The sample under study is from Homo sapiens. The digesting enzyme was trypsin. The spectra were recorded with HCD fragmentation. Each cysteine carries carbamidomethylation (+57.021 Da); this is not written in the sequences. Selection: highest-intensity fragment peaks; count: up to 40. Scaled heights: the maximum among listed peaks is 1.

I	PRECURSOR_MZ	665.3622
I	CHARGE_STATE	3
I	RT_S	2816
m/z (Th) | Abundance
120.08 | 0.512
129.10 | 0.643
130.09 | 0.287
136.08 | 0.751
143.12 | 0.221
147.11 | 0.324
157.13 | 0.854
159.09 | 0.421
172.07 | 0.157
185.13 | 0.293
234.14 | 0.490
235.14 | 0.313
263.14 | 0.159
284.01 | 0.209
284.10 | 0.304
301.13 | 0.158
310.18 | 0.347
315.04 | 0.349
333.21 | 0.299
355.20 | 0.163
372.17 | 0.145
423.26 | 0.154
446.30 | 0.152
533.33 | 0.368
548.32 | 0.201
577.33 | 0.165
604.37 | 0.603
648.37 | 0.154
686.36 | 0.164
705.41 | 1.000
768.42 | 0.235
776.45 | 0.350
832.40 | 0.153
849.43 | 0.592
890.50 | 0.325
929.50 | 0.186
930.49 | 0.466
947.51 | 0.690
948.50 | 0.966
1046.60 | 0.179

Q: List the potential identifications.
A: WNAKSVYVVGNATASLVSK, 0.99

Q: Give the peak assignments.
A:
705.41	y7
948.50	b8
136.08	immonium Y
947.51	y10
129.10	y1-H2O
604.37	y6
849.43	b7
234.14	y2
930.49	b8-H2O
159.09	immonium W
533.33	y5
776.45	y8
890.50	y9
147.11	y1
235.14	VY-CO internal
284.10	b2-NH3
333.21	y3
130.09	y1-NH3
929.50	y10-H2O
1046.60	y11
686.36	b6
263.14	VY internal
301.13	b2
172.07	GN internal
832.40	b7-NH3
446.30	y4
372.17	b3

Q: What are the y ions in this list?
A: y1, y2, y3, y4, y5, y6, y7, y8, y9, y10 and y11.